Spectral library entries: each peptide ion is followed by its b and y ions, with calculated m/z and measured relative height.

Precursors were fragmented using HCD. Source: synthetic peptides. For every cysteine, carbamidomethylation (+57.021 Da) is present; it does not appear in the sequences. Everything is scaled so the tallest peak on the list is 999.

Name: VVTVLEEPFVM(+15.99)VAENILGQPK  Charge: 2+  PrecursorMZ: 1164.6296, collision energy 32
147.113   92 [y1+]; 199.144   553 [b2+];
244.166   983 [y2+]; 300.192   999 [b3+];
372.224   61 [y3+]; 399.260   430 [b4+];
429.246   538 [y4+]; 512.344   215 [b5+];
542.330   707 [y5+]; 608.324   46 [y11++];
641.387   169 [b6+]; 769.457   261 [y7+];
779.919   215 [y14++]; 898.499   230 [y8+];
969.536   430 [y9+]; 1014.551   31 [b9+];
1068.605   246 [y10+]; 1113.619   31 [b10+];
1215.640   230 [y11+]; 1260.654   31 [b11+];
1314.709   108 [y12+]; 1461.777   46 [y13+];
1558.830   599 [y14+]; 1687.872   108 [y15+];
1816.915   92 [y16+]; 1929.999   31 [y17+]

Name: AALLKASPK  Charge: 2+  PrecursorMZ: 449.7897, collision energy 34
143.081   380 [b2+]; 147.113   150 [y1+];
244.166   519 [y2+]; 256.166   539 [b3+];
265.668   50 [y5++]; 322.211   150 [y6++];
331.198   330 [y3+]; 369.250   60 [b4+];
378.753   519 [y7++]; 402.235   390 [y4+];
414.271   509 [y8++]; 497.345   30 [b5+];
530.330   969 [y5+]; 568.382   70 [b6+];
643.414   999 [y6+]; 655.414   160 [b7+];
756.498   480 [y7+]; 827.535   80 [y8+]

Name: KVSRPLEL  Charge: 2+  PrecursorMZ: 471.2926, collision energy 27
132.102   100 [y1+]; 228.171   60 [b2+];
261.145   20 [y2+]; 341.224   20 [b6++];
405.745   290 [b7++]; 627.382   30 [y5+];
681.441   70 [b6+]; 714.414   999 [y6+];
810.483   100 [b7+]; 813.483   809 [y7+]

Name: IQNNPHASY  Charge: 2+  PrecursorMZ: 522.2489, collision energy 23
182.081   110 [y1+]; 242.150   999 [b2+];
269.113   140 [y2+]; 340.150   50 [y3+];
352.677   30 [b6++]; 356.193   120 [b3+];
388.196   80 [b7++]; 431.712   230 [b8++];
465.707   509 [y8++]; 470.236   170 [b4+];
477.209   70 [y4+]; 574.262   350 [y5+];
688.305   110 [y6+]; 704.347   60 [b6+];
775.385   60 [b7+]; 802.348   959 [y7+];
862.417   40 [b8+]; 930.406   130 [y8+]

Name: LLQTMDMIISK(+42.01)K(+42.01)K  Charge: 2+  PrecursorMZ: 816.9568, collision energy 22
147.113   210 [y1+]; 227.175   200 [b2+];
317.218   200 [y2+]; 355.234   390 [b3+];
456.282   170 [b4+]; 487.324   240 [y3+];
574.356   999 [y4+]; 587.322   190 [b5+];
639.843   20 [y10++]; 687.440   639 [y5+];
702.349   160 [b6+]; 703.873   859 [y11++];
760.415   130 [y12++]; 800.524   360 [y6+];
833.390   230 [b7+]; 931.565   310 [y7+];
946.474   310 [b8+]; 1046.591   749 [y8+];
1059.558   350 [b9+]; 1146.590   70 [b10+];
1177.632   360 [y9+]; 1278.680   719 [y10+];
1316.695   20 [b11+]; 1406.738   170 [y11+];
1486.801   110 [b12+]

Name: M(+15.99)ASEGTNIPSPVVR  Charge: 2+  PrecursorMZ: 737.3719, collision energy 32
175.119   110 [y1+]; 219.080   280 [b2+];
274.187   20 [y2+]; 306.112   60 [b3+];
435.154   30 [b4+]; 470.309   60 [y4+];
557.341   40 [y5+]; 593.224   10 [b6+];
654.393   999 [y6+]; 707.266   20 [b7+];
767.477   120 [y7+]; 820.351   50 [b8+];
881.520   160 [y8+]; 1039.589   270 [y10+];
1168.632   140 [y11+]; 1255.664   180 [y12+];
1326.701   40 [y13+]